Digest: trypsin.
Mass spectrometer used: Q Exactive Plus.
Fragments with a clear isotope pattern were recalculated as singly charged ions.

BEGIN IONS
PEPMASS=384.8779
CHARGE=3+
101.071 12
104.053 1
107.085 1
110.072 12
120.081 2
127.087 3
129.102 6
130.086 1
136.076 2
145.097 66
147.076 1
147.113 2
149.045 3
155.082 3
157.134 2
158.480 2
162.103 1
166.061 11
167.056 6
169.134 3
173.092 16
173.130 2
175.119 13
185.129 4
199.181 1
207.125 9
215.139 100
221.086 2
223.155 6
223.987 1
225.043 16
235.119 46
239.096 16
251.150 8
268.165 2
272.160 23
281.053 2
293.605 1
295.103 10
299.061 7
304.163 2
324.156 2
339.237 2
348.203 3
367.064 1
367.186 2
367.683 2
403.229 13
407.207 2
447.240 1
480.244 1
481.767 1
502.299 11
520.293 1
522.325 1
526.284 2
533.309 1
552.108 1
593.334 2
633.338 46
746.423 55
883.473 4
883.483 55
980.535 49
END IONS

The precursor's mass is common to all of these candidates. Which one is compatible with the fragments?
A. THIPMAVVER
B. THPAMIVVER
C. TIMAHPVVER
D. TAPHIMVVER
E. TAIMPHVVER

D, i.e. TAPHIMVVER.

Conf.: 0.99
What each peak is: 145.097 = a2, 746.423 = y6, 883.483 = y7, 980.535 = y8, 633.338 = y5, 235.119 = int(PH), 173.092 = b2, 175.119 = y1, 403.229 = y3, 110.072 = imm(H), 502.299 = y4, 207.125 = int(PH-CO), 251.150 = int(HI), 223.155 = int(HI-CO), 155.082 = b2-H2O, 348.203 = int(PHI), 304.163 = y2, 526.284 = y9 2+, 407.207 = b4, 104.053 = imm(M), 481.767 = y8-H2O 2+, 520.293 = b5